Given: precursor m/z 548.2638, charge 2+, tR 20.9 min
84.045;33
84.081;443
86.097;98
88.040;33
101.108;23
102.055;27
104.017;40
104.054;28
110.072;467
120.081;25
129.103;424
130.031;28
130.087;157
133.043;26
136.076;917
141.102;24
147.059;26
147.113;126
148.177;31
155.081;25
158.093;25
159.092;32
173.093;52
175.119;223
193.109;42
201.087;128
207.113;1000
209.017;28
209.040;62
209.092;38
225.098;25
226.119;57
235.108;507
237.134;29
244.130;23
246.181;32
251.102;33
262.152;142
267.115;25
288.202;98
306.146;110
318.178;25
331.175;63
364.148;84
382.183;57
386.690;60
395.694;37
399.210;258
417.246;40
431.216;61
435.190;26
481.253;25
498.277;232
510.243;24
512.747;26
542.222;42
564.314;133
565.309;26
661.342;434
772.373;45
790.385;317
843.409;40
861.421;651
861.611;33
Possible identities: {"AYAEYVHSR": 0.99}
Precursor mass error: -1.3 ppm
Bonds covered: 8 of 8
Protein match: ShKT domain-containing protein (M513_11948, A0A085LQD3)
Residues: 1574-1582
Order not shown by the fragments: none
Ions assigned:
84.045;33 <immonium E-H2O>
84.081;443 <unknown>
86.097;98 <unknown>
88.040;33 <unknown>
101.108;23 <unknown>
102.055;27 <immonium E>
104.017;40 <unknown>
104.054;28 <unknown>
110.072;467 <immonium H>
120.081;25 <unknown>
129.103;424 <unknown>
130.031;28 <unknown>
130.087;157 <unknown>
133.043;26 <unknown>
136.076;917 <immonium Y>
141.102;24 <unknown>
147.059;26 <unknown>
147.113;126 <unknown>
148.177;31 <unknown>
155.081;25 <unknown>
158.093;25 <y1-NH3>
159.092;32 <unknown>
173.093;52 <internal-AE-CO>
175.119;223 <y1>
193.109;42 <unknown>
201.087;128 <internal-AE>
207.113;1000 <a2>
209.017;28 <unknown>
209.040;62 <unknown>
209.092;38 <unknown>
225.098;25 <internal-HS>
226.119;57 <unknown>
235.108;507 <b2>
237.134;29 <internal-VH>
244.130;23 <unknown>
246.181;32 <unknown>
251.102;33 <unknown>
262.152;142 <y2>
267.115;25 <unknown>
288.202;98 <unknown>
306.146;110 <b3>
318.178;25 <unknown>
331.175;63 <y5++>
364.148;84 <internal-YAE>
382.183;57 <y3-NH3>
386.690;60 <y6-H2O++>
395.694;37 <y6++>
399.210;258 <y3>
417.246;40 <unknown>
431.216;61 <y7++>
435.190;26 <b4>
481.253;25 <y4-NH3>
498.277;232 <y4>
510.243;24 <unknown>
512.747;26 <y8++>
542.222;42 <unknown>
564.314;133 <unknown>
565.309;26 <unknown>
661.342;434 <y5>
772.373;45 <y6-H2O>
790.385;317 <y6>
843.409;40 <y7-H2O>
861.421;651 <y7>
861.611;33 <unknown>

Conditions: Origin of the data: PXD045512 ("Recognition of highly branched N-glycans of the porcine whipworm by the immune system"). Sample source (organism): Trichuris suis. The protein sample was treated with trypsin for digestion. Which instrument? Q Exactive.